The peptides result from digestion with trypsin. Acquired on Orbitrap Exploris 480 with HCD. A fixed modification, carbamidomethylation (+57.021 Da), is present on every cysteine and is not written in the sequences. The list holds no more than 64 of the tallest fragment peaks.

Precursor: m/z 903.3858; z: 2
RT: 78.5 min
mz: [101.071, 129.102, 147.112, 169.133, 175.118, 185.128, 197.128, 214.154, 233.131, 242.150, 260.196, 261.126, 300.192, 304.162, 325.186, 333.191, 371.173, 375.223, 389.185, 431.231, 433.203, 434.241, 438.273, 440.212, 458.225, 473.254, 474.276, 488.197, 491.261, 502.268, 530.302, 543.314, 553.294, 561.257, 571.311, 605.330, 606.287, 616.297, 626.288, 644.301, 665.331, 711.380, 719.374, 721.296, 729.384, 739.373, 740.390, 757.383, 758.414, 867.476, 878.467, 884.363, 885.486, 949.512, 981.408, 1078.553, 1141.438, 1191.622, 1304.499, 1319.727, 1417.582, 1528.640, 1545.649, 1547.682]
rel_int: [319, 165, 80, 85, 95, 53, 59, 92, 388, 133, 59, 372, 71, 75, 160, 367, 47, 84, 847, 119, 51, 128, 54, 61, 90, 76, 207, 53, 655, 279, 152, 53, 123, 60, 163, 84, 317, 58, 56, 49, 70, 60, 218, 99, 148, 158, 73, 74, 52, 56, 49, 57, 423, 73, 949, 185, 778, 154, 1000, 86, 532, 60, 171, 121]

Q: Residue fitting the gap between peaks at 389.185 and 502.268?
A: For a gap of 113.083, the match is leucine or isoleucine (L/I), with residue mass 113.084.

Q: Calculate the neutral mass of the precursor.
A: Result 1804.757 Da; calc: (m/z − 1.00728) × 2.

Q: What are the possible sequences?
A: M(ox)LQIYCPYCQEER
Conf.: confident, 99%

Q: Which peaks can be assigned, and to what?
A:
immonium Q 101.071
y1 175.118
b2-CH4SO 197.128
int LQ-CO 214.154
a2 233.131
int LQ 242.150
b2 261.126
y2 304.162
b3-CH4SO 325.186
b3-H2O 371.173
b3 389.185
y3 433.203
b4-CH4SO 438.273
a4 474.276
b4 502.268
y4 561.257
b5 665.331
y5 721.296
y6 884.363
y7 981.408
y8 1141.438
y9 1304.499
y10 1417.582
y11 1545.649

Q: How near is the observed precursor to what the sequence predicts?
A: The expected m/z is 903.3864, making the error -0.7 ppm.

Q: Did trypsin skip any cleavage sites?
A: Zero missed sites.